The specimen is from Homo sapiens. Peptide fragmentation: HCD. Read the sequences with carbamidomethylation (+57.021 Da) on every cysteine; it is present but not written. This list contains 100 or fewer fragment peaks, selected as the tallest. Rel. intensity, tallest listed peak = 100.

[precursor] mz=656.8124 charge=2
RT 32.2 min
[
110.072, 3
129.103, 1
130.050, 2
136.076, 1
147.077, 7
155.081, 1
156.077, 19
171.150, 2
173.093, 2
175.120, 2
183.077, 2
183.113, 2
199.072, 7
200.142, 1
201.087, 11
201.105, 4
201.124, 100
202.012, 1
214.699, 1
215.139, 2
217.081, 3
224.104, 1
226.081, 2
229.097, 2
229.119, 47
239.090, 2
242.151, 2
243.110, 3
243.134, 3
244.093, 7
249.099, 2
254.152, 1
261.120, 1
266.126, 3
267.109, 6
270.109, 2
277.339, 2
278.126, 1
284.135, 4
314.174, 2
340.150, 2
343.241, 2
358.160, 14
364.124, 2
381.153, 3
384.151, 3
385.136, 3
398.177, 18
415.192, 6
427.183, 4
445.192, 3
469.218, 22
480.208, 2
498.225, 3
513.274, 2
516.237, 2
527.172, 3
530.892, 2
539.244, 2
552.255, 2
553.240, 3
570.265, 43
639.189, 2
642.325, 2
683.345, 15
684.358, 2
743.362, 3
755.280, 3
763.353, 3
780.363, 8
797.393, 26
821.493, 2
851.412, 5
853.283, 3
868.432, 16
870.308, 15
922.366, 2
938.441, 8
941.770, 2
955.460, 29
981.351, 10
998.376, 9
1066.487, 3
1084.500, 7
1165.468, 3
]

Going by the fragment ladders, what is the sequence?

Charge 2+ and m/z 656.8124 put the neutral mass of the precursor at 1311.610 Da.

Start at 19.018 (water plus a proton) and follow the y series from the C-terminus:
y1 156.077: +137.059 = H
y2 284.135: +128.058 = Q
y3 398.177: +114.042 = N
y4 469.218: +71.041 = A
y5 570.265: +101.047 = T
y6 683.345: +113.080 = L/I
y7 797.393: +114.048 = N
y8 868.432: +71.039 = A
y9 955.460: +87.028 = S
y10 1084.500: +129.040 = E
MH+ exceeds the last y ion by 228.12, corresponding to possibly D + L/I, or E + V (order not shown)

The b ladder begins at 1.007 (a proton) and is read from the N-terminus:
b2 229.119: +228.112 = possibly D + L/I, or E + V, or M + P (order not shown)
b3 358.160: +129.041 = E
b4 445.192: +87.032 = S
b5 516.237: +71.045 = A
b7 743.362: +227.125 = possibly A + R, or L/I + N, or Q + V (order not shown)

Putting the steps together: <gap 228.112>ESANLTANQH. This is not a full sequence. Mass does not tell L from I, so L stands for either.

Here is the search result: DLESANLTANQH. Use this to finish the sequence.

DL weighs 228.111, for the gap of 228.112.
Whole peptide: calculated 1311.606 Da, measured 1311.610.

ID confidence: 99%
Ion assignments: 201.124: a2+; 229.119: b2+; 570.265: y5+; 955.460: y9+; 797.393: y7+; 469.218: y4+; 156.077: y1+; 398.177: y3+; 868.432: y8+; 683.345: y6+; 358.160: b3+; 938.441: y9-NH3+; 780.363: y7-NH3+; 1084.500: y10+; 199.072: internal ES-H2O; 267.109: y2-NH3+; 415.192: internal TANQ; 851.412: y8-NH3+; 427.183: b4-H2O+; 284.135: y2+; 266.126: y2-H2O+; 553.240: y5-NH3+; 1066.487: y10-H2O+; 243.134: internal LE; 110.072: immonium H; 217.081: internal ES; 381.153: y3-NH3+; 243.110: internal NQ; 445.192: b4+; 498.225: b5-H2O+; 743.362: b7+; 516.237: b5+; 173.093: internal TA; 552.255: y5-H2O+; 340.150: b3-H2O+; 215.139: internal LT; 155.081: internal TA-H2O